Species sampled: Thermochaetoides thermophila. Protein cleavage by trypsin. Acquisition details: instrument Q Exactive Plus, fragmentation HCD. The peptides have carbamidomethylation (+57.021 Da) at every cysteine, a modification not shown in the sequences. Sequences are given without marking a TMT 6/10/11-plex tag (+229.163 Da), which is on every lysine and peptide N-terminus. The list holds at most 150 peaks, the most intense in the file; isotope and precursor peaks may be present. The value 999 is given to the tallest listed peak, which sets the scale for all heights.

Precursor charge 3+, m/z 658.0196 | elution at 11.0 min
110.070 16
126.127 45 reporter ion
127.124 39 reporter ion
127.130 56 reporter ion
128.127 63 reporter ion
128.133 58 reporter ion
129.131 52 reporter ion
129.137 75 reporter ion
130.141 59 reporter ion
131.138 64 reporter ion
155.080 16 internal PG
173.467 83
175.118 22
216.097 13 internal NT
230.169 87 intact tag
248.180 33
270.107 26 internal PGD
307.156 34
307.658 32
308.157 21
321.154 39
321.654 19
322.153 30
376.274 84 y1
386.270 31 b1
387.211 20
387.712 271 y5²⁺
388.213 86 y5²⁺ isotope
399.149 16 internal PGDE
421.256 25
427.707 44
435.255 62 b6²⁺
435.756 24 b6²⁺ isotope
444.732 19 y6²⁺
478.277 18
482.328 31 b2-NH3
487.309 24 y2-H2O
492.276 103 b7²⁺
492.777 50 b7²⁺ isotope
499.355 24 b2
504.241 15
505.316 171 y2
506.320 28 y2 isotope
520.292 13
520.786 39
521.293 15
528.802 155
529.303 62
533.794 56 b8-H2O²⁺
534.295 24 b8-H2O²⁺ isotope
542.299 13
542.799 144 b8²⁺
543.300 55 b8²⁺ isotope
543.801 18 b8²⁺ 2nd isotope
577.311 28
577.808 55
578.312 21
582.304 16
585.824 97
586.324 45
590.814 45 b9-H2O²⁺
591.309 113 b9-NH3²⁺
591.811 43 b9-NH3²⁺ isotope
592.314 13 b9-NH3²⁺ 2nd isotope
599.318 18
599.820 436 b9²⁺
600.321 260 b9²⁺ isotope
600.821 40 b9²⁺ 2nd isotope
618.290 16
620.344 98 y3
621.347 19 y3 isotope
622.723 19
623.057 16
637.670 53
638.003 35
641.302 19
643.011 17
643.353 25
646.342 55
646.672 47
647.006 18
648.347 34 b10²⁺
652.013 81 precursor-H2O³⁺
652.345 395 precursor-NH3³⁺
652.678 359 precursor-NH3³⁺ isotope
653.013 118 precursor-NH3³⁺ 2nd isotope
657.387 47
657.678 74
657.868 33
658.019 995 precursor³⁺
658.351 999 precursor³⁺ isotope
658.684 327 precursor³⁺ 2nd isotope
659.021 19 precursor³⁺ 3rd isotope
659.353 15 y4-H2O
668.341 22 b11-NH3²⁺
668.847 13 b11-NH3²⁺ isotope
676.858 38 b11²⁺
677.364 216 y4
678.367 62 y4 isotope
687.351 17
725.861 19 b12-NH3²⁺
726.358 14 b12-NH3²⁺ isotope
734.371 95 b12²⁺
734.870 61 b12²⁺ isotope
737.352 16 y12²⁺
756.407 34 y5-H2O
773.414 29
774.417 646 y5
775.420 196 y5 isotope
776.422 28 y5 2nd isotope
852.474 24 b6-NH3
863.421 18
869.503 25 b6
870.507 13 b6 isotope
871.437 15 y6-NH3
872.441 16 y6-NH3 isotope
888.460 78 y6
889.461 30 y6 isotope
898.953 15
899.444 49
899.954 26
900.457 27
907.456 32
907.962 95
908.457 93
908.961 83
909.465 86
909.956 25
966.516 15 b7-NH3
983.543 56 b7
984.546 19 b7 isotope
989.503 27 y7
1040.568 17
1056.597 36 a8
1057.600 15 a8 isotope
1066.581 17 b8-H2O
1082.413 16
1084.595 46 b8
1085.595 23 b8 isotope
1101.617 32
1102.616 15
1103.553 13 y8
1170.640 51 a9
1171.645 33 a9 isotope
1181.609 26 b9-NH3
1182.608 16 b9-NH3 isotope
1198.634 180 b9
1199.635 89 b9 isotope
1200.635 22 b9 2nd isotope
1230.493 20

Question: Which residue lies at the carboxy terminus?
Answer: K = lysine.

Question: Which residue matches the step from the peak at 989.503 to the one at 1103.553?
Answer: The gap amounts to 114.050; the matching residue is asparagine (N) at residue mass 114.043.

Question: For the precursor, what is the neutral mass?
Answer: With 1.00728 as the proton mass, (m/z − 1.00728) × 3 = 1971.037 Da.

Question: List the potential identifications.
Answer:
1. RIPGSENTNPGDEK, 99%

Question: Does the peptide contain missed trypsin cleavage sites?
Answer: Uncut after R1; total 1.

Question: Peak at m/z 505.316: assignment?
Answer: At m/z 505.316 the ion is y2, which denotes the last 2 residues (EK), charge 1+.

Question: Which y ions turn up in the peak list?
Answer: y1, y2, y3, y4, y5, y6, y7, y8 and y12.